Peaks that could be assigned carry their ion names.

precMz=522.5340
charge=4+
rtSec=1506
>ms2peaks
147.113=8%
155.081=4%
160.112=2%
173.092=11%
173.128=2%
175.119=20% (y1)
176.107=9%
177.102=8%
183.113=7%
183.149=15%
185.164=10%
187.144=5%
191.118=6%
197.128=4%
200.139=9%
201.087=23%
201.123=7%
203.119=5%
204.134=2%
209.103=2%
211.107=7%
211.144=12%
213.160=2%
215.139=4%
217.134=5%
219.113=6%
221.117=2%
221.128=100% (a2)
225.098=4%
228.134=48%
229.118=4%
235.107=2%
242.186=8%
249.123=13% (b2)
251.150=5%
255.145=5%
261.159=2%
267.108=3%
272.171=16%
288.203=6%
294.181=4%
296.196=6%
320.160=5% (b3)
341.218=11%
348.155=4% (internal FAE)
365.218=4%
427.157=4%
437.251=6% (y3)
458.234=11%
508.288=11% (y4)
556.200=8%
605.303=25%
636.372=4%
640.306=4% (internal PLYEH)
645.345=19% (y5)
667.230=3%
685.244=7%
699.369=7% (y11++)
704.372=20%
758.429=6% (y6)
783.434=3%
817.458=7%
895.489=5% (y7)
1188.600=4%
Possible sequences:
  TFAEIKPLYEHLHAYVR: 99%
Modified residues: none | Chemical formula: C99H147N25O25 | Calculated monoisotopic mass: 2086.1000 Da | Bonds covered: 9 of 16 | Neutral mass: 2086.107 Da

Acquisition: The proteins had been digested by trypsin. Run on Q Exactive, fragmented with HCD.